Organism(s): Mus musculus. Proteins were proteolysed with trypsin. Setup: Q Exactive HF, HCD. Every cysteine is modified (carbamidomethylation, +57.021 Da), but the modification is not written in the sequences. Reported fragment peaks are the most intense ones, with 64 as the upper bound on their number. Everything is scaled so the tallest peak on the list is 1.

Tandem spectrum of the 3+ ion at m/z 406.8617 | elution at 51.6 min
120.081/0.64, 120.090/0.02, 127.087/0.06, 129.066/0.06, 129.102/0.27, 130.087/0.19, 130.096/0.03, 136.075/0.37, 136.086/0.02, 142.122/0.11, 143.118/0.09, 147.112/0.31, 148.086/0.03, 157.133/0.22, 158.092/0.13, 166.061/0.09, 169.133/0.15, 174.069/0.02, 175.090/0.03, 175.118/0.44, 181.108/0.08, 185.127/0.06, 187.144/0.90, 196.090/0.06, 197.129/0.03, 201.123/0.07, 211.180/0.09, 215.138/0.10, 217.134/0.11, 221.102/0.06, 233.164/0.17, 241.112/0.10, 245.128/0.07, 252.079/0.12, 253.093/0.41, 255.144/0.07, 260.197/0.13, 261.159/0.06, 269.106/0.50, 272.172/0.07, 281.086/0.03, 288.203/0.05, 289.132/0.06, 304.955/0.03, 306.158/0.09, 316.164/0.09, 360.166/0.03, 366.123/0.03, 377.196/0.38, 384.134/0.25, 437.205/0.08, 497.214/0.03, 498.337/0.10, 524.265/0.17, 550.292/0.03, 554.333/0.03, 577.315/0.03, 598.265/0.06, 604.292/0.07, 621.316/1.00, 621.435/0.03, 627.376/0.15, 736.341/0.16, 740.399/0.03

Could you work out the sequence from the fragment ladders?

Charge 3+ and m/z 406.8617 put the neutral mass of the precursor at 1217.563 Da.

The y ladder begins at 19.018 (water plus a proton) and is read from the C-terminus:
y1 175.118: +156.100 = R
y2 306.158: +131.040 = M
y3 377.196: +71.038 = A
y4 524.265: +147.069 = F
y5 621.316: +97.051 = P
y6 736.341: +115.025 = D
The whole peptide (MH+) lies 482.23 above the last y ion, matching a gap (residues unknown)

The b series is read from the N-terminus and starts from a proton (1.007):
b2 215.138: +214.131 = maybe L/I + T; order not shown
b 598.265: +383.127 = a gap (residues unknown)

Given the precursor mass, the b ion at 215.138 and the y ion at 736.341 break bonds that are 268.10 apart: maybe H + M; order not shown

So far the sequence reads [214.131 Da][268.10 Da]DPFAMR, with masses in place of the unread parts.

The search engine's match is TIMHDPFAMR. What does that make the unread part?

214.131: TI, 214.132 by calculation
268.10: MH, 268.099 by calculation
Whole peptide: calculated 1217.569 Da, measured 1217.563.

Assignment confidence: secure, 99%
Peak labels: 175.118: y(1); 306.158: y(2); 377.196: y(3); 524.265: y(4); 621.316: y(5); 736.341: y(6); 437.205: y(7)(2+); 215.138: b(2); 598.265: b(5); 158.092: y(1)-NH3; 289.132: y(2)-NH3; 360.166: y(3)-NH3; 604.292: y(5)-NH3; 197.129: b(2)-H2O; 187.144: a(2); 217.134: int. PF-CO; 241.112: int. MH-CO; 245.128: int. PF; 253.093: int. HD; 269.106: int. MH; 316.164: int. PFA; 384.134: int. MHD; 497.214: int. IMHD; 120.081: immonium F